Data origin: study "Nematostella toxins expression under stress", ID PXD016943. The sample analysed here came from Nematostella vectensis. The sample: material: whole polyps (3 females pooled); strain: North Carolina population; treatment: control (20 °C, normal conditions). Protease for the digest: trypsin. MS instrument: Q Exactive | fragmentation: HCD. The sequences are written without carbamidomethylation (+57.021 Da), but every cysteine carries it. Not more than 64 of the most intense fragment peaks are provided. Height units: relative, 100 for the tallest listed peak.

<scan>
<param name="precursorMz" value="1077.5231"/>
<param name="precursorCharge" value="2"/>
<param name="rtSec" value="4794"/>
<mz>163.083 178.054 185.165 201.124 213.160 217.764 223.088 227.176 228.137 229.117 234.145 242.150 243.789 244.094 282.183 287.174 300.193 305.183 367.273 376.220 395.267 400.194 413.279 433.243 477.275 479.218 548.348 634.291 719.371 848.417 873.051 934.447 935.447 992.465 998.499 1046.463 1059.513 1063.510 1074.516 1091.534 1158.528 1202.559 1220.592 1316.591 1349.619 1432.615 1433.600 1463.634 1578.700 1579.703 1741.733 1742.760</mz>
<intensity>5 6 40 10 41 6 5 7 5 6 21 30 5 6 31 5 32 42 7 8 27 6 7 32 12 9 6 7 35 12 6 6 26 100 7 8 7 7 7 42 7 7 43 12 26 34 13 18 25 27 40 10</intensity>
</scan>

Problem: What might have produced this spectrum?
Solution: LVSLYDNEEVGSESAQGAASK
Confidence: 99%

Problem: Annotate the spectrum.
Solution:
185.165,a2
201.124,int(SL)
213.160,b2
229.117,int(EV)
234.145,y2
244.094,int(NE)
282.183,b3-H2O
287.174,y3-H2O
300.193,b3
305.183,y3
376.220,y4
395.267,b4-H2O
413.279,b4
433.243,y5
479.218,int(SLYD)
719.371,y8
848.417,y9
934.447,b8
935.447,y10
992.465,y11
1046.463,b9-NH3
1063.510,b9
1074.516,y12-NH3
1091.534,y12
1202.559,b11-NH3
1220.592,y13
1349.619,y14
1578.700,y16
1579.703,y16 iso1
1741.733,y17

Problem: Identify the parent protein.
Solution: Aspartyl aminopeptidase (NEMVEDRAFT_v1g238321, A7RHL4), residues 291 to 311.

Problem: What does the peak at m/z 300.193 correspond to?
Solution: m/z 300.193 is due to b3, that is, the first 3 residues (LVS), charge 1+.

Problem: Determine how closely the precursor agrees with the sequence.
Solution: The m/z calculates to 1077.5135, so the error is +8.9 ppm.